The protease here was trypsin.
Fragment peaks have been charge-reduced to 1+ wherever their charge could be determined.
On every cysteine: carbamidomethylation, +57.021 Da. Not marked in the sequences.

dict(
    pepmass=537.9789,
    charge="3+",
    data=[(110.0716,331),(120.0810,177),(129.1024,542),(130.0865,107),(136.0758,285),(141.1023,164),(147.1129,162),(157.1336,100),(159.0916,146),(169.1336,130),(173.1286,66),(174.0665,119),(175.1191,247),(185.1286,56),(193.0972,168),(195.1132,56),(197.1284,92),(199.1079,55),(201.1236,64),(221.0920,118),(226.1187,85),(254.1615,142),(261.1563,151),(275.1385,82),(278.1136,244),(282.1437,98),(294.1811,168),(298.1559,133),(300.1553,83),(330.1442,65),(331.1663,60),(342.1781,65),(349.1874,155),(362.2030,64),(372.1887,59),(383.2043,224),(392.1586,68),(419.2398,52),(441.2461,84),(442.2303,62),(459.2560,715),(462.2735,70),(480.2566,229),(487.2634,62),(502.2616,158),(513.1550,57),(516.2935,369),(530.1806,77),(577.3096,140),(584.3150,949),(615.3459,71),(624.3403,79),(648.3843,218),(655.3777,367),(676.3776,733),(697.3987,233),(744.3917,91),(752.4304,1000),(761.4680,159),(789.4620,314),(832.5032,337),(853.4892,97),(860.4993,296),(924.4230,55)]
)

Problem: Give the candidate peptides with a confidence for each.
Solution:
1. RPEPPVLAPPVPTNK (confidence 99%)

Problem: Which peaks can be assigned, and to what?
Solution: 129.1024 (y1-H2O), 130.0865 (y1-NH3), 147.1129 (y1), 254.1615 (b2), 261.1563 (y2), 294.1811 (internal-PPV), 362.2030 (y3), 383.2043 (b3), 441.2461 (y4-H2O), 442.2303 (y4-NH3), 459.2560 (y4), 480.2566 (b4), 577.3096 (b5), 648.3843 (a6), 655.3777 (y6), 676.3776 (b6), 752.4304 (y7), 761.4680 (a7), 789.4620 (b7), 832.5032 (a8), 860.4993 (b8)

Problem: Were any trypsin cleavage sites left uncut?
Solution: None.

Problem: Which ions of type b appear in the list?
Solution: b2, b3, b4, b5, b6, b7 and b8.

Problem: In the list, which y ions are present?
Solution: y1, y2, y3, y4, y6 and y7.